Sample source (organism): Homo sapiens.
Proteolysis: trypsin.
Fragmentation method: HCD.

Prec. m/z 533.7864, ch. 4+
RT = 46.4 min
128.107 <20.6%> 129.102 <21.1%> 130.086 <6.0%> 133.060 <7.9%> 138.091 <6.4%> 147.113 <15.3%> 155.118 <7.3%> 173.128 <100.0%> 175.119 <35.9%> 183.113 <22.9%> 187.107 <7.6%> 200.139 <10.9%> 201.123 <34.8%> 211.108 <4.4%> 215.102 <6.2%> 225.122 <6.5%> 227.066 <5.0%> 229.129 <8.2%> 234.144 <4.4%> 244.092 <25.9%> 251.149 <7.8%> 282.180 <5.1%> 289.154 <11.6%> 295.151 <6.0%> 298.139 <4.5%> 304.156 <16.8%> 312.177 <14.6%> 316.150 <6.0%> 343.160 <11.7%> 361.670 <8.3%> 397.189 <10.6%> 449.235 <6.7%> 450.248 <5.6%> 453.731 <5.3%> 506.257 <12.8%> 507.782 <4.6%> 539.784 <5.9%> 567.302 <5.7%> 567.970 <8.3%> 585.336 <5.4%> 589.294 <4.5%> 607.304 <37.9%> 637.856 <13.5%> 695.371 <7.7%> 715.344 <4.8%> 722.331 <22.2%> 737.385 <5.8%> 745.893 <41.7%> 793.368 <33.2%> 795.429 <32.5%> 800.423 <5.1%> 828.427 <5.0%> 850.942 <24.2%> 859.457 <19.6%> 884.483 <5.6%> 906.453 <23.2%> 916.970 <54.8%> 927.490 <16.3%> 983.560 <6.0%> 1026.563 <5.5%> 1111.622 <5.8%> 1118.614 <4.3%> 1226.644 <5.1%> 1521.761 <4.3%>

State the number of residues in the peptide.
A total of 19 residues.

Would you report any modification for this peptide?
No reportable modification.

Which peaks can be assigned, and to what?
175.119 y1 +R
312.177 y2 +H
449.235 y3 +H
225.122 y3++
506.257 y4 +G
607.304 y5 +T
304.156 y5++
722.331 y6 +D
361.670 y6++
793.368 y7 +A
397.189 y7++
906.453 y8 +I
453.731 y8++
1118.614 y10 +LV
637.856 y11++ +R
695.371 y12++ +D
745.893 y13++ +T
795.429 y14++ +V
859.457 y15++ +Q
916.970 y16++ +D
201.123 b2 +VT
295.151 y2-NH3
589.294 y5-H2O
737.385 y13-NH3++
850.942 y15-NH3++
183.113 b2-H2O
282.180 b3-H2O
173.128 a2
187.107 int. VD-CO
215.102 int. VD
244.092 int. DQ
298.139 int. TVD-H2O
316.150 int. TVD
343.160 int. VDQ

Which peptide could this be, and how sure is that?
VTVDQVTDRLVIADTGHHR
Conf.: 99%

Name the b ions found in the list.
b2.

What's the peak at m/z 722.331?
That peak, m/z 722.331, is y6: the last 6 residues (DTGHHR), charge 1+.

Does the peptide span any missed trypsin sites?
missed=1; after R9.

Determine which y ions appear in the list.
y1, y2, y3, y4, y5, y6, y7, y8, y10, y11, y12, y13, y14, y15 and y16.